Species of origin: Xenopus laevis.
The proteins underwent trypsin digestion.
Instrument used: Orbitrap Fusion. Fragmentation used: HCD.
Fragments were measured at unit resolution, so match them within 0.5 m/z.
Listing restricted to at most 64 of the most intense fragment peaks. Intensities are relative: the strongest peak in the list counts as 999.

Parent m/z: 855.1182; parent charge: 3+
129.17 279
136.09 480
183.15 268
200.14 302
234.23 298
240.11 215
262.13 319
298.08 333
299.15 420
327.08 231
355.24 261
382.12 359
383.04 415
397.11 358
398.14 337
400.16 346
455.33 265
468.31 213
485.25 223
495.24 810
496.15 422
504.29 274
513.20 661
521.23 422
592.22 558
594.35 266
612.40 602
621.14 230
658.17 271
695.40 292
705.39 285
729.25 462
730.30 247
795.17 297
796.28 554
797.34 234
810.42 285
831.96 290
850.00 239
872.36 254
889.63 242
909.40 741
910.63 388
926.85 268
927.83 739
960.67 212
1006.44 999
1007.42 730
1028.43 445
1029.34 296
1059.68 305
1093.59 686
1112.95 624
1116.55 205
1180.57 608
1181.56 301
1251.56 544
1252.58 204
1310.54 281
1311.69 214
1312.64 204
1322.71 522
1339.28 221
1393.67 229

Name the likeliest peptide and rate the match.
QASLIPEAVFNAAASSPITTVNFSK
Match probability: 0.99
Other candidates: none close

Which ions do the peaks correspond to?
y2	234.23
y4	495.24
y5	594.35
y6	695.40
y7	796.28
y9	1006.44
y10	1093.59
y11	1180.57
y12	1251.56
y13	1322.71
y14	1393.67
b2	200.14
b4	400.16
b5	513.20
b8	810.42
b12 2+	621.14
b4-H2O	382.12
b6-H2O	592.22
b12-H2O 2+	612.40
a5	485.25
y8 2+ or b9 2+	455.33
y8 or b9	909.40
y7 isotope	797.34
y9 isotope	1007.42
y11 isotope	1181.56
y12 isotope	1252.58

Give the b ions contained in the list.
b2, b4, b5, b8 and b12.

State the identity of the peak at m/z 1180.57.
Identity of m/z 1180.57: y11 - the last 11 residues (SSPITTVNFSK), charge 1+.

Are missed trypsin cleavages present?
It has none.

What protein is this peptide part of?
Leucine-rich repeat-containing protein 40 (lrrc40, Q6GPJ5), residues 413 to 437.